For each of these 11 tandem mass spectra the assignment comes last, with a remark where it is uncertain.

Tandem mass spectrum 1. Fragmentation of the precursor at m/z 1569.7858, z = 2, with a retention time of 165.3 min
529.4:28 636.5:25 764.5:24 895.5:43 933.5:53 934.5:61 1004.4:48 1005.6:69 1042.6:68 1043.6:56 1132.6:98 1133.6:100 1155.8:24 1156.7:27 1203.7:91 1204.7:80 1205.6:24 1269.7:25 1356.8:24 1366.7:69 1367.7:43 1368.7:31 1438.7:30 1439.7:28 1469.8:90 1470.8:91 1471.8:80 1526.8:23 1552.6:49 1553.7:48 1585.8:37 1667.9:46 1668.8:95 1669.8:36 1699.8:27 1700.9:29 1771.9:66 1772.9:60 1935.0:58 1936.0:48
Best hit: (+229.16)-AVEFQEAQAYADDNSLLFMETSAK(+229.16) selected as M+2 (prob. 0.85) / (+229.16)-AVEFQEAQAYADDN(+0.98)SLLFMETSAK(+229.16) selected as M+1 (prob. 0.15)
The extra dalton could be deamidation or an isotope peak.
Peak assignments for the leading candidate: [(529.4, "b3"), (764.5, "y5"), (895.5, "y6"), (933.5, "b6"), (1004.4, "b7"), (1042.6, "y7"), (1043.6, "y7 isotope"), (1132.6, "b8"), (1155.8, "y8"), (1203.7, "b9"), (1204.7, "b9 isotope"), (1366.7, "b10"), (1367.7, "b10 isotope"), (1469.8, "y11"), (1470.8, "y11 isotope"), (1667.9, "b13"), (1699.8, "y13"), (1700.9, "y13 isotope")]

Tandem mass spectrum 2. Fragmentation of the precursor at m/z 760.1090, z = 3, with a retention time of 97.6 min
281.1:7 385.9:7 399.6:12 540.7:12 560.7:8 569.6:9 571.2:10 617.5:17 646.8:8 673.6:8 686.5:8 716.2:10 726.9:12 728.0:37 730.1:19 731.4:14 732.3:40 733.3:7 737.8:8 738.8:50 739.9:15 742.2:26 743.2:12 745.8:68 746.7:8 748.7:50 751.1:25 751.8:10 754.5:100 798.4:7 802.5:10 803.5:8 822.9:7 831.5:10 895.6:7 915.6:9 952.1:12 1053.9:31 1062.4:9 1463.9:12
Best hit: no confident match

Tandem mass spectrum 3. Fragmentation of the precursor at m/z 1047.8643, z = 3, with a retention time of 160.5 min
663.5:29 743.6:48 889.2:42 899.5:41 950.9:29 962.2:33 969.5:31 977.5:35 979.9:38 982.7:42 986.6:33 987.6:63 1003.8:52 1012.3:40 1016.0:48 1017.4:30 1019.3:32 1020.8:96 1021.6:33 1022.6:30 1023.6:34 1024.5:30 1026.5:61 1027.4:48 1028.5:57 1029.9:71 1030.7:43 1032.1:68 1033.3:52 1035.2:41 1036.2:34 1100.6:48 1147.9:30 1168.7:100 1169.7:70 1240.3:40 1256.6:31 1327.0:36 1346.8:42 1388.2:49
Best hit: (+229.16)-LDIGLAAGDIPVQYC(+57.02)PQPTNGM(+15.99)VYFR selected as M+1 (prob. 0.55) / anything else (prob. 0.45)
Peak assignments: [(663.5, "y11(2+)"), (889.2, "y14(2+)"), (1003.8, "y8"), (1100.6, "y9"), (1168.7, "b10"), (1169.7, "b10 isotope")]

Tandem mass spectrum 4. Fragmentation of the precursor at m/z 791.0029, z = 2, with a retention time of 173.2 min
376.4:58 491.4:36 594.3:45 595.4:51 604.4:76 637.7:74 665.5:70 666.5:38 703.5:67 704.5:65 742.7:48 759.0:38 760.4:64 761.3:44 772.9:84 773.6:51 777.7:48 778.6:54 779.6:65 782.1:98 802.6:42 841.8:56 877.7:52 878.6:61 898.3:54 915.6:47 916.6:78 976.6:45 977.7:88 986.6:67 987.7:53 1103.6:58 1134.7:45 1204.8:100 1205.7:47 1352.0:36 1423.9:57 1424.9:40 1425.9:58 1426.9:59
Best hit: (+229.16)-FGGIVVLAFAK(+229.16) selected as M+1 (prob. 0.99)
Peak assignments: [(376.4, "y1"), (491.4, "b3"), (594.3, "y3"), (604.4, "b4"), (665.5, "y4"), (666.5, "y4 isotope"), (703.5, "b5"), (778.6, "y5"), (802.6, "b6"), (877.7, "y6"), (915.6, "b7"), (976.6, "y7"), (986.6, "b8"), (987.7, "b8 isotope"), (1204.8, "b10"), (1205.7, "b10 isotope")]

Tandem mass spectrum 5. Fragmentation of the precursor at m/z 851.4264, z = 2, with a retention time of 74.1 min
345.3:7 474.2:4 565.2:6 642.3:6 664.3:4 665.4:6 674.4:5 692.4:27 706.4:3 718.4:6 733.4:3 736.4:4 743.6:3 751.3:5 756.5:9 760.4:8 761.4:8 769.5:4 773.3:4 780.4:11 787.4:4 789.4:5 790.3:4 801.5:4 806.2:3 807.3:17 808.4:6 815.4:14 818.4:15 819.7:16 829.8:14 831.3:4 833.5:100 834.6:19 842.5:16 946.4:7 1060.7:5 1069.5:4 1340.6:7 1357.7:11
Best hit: (+229.16)-N(+0.98)QC(+57.02)PTDTVNPVAR (prob. 0.55) / anything else (prob. 0.45)
Peak assignments: [(756.5, "y7"), (831.3, "b5"), (842.5, "p-H2O(2+)"), (946.4, "b6"), (1069.5, "y10"), (1357.7, "y12 or b10")]

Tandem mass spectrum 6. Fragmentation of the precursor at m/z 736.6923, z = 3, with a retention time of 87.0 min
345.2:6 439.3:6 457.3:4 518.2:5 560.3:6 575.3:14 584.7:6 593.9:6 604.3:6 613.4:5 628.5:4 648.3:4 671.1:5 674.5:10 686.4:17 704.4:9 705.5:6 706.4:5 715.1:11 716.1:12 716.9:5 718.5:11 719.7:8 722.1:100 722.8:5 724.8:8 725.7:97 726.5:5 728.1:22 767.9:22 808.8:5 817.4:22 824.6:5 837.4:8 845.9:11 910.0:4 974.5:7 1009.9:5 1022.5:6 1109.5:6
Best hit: (+229.16)-C(+57.02)RTGFNM(+15.99)GSDGRSC(+57.02)K(+229.16) selected as M+1 (prob. 0.25) / anything else (prob. 0.75)
Peak assignments: [(686.4, "b10(2+) or b4-H2O"), (704.4, "b4"), (715.1, "b11(2+)")]

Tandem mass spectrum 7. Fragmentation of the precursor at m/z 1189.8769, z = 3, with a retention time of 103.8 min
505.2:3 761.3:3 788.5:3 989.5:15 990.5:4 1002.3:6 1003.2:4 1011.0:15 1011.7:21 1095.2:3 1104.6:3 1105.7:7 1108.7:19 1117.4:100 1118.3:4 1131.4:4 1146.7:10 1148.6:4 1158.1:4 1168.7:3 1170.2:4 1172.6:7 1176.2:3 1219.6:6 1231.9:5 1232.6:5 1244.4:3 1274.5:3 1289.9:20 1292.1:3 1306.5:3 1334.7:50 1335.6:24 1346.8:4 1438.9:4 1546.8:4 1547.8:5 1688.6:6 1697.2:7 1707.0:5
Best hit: (+229.16)-LEC(+57.02)ELESEDPDK(+229.16)GGNESDDLANGETGGDR selected as M+1 (prob. 0.85) / (+229.16)-LEC(+57.02)ELESEDPDK(+229.16)GGN(+0.98)ESDDLANGETGGDR (prob. 0.05)
The extra dalton could be deamidation or an isotope peak.
Peak assignments for the leading candidate: [(505.2, "y5"), (761.3, "b4"), (989.5, "y10"), (990.5, "y10 isotope"), (1011.0, "y18(2+)"), (1104.6, "y11"), (1117.4, "y20(2+)"), (1289.9, "b19(2+)"), (1306.5, "y13"), (1334.7, "b9"), (1335.6, "b9 isotope"), (1438.9, "b22(2+)"), (1546.8, "b11")]

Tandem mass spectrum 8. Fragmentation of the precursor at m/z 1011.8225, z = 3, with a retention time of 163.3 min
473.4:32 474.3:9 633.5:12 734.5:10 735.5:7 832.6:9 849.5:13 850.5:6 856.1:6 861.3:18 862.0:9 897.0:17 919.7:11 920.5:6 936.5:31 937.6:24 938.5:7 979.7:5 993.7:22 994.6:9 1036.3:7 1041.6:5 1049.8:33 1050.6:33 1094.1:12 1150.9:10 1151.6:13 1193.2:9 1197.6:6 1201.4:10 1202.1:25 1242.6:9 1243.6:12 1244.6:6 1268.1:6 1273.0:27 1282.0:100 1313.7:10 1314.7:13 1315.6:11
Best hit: AIHMALDC(+57.02)C(+57.02)GIAGPLEQFISDTC(+57.02)PK(+229.16) (prob. 0.90)
Peak assignments: [(473.4, "y2"), (474.3, "y2 isotope"), (633.5, "y3"), (734.5, "y4"), (832.6, "y12(2+)"), (849.5, "y5"), (850.5, "y5 isotope"), (861.3, "y13(2+)"), (919.7, "b17(2+)"), (936.5, "y6"), (937.6, "y6 isotope"), (1049.8, "b19(2+)"), (1150.9, "b21(2+)"), (1201.4, "b22(2+)"), (1242.6, "b11"), (1313.7, "b12")]

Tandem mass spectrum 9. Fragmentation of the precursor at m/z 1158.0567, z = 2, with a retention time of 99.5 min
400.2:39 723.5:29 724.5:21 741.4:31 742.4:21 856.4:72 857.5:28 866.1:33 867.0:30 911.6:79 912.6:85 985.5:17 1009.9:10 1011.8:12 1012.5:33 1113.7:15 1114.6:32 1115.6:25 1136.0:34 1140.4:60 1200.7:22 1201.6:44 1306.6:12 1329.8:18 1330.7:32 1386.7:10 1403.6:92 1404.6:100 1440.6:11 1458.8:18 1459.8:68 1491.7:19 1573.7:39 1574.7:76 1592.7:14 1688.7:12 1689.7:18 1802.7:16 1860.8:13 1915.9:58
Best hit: (+229.16)-GPAGNDDEESSDSTPLLPGAR selected as M+1 (prob. 0.50) / (+229.16)-GPAGN(+0.98)DDEESSDSTPLLPGAR (prob. 0.45)
The extra dalton could be deamidation or an isotope peak.
Peak assignments for the leading candidate: [(400.2, "y4"), (723.5, "y7"), (741.4, "b6"), (856.4, "b7"), (857.5, "b7 isotope"), (911.6, "y9"), (985.5, "b8"), (1113.7, "y11"), (1114.6, "b9"), (1115.6, "b9 isotope"), (1200.7, "y12"), (1201.6, "b10"), (1329.8, "y13"), (1403.6, "b12"), (1404.6, "b12 isotope"), (1440.6, "y14-H2O"), (1458.8, "y14"), (1573.7, "y15"), (1688.7, "b15 or y16"), (1802.7, "y17")]

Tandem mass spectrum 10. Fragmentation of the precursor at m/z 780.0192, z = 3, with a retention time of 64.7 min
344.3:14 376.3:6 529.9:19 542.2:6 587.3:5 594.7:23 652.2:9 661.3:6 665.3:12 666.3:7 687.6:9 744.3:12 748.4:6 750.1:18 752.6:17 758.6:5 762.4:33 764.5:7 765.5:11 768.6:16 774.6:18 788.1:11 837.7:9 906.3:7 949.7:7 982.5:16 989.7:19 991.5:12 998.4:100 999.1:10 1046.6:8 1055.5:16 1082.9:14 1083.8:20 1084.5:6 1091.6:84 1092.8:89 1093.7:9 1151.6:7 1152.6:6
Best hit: (+229.16)-NPSNC(+57.02)YGEESNAVC(+57.02)EK(+229.16) and a sodium ion in place of a proton (+21.982 Da), position not fixed by the fragments (prob. 0.90)
Peak assignments: [(344.3, "b1"), (376.3, "y1"), (594.7, "y8(2+)"), (652.2, "b9(2+)"), (665.3, "y3"), (687.6, "y10(2+)"), (752.6, "b11(2+)"), (764.5, "y4"), (768.6, "y11(2+)"), (788.1, "b12(2+)"), (837.7, "b13(2+)"), (906.3, "y13(2+)"), (998.4, "y15(2+)"), (1151.6, "b8")]

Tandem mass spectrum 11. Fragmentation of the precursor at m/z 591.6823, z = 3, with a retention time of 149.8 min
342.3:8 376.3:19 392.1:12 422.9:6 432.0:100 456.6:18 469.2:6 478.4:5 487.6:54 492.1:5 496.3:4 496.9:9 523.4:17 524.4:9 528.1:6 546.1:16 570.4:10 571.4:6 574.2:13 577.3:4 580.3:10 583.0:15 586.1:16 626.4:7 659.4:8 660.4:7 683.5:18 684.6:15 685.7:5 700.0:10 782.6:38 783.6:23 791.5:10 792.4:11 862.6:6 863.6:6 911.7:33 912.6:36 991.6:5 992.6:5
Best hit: (+229.16)-IQVLVEADH(+15.99)FK(+229.16) (prob. 0.65) / anything else (prob. 0.35)
Peak assignments: [(376.3, "y1"), (392.1, "b5(2+)"), (422.9, "y5-H2O(2+)"), (432.0, "y5(2+)"), (456.6, "b6(2+)"), (496.3, "y6(2+)"), (523.4, "y2"), (546.1, "y7(2+)"), (570.4, "b3"), (659.4, "y3-NH3"), (683.5, "b4"), (782.6, "b5"), (783.6, "b5 isotope"), (791.5, "y4"), (862.6, "y5"), (911.7, "b6"), (991.6, "y6")]

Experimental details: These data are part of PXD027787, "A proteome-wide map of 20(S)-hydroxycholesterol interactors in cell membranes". The sample originates from Mus musculus. Experimental condition: strain: NIH3T3; material: cell lysate; extract: biotinylated 20(S)-hydroxycholesterol probe pulldown; method: TMT6plex labelling, real-time search. Digest: trypsin. The data were collected using CID fragmentation. Fragment m/z values are accurate only to about 0.5.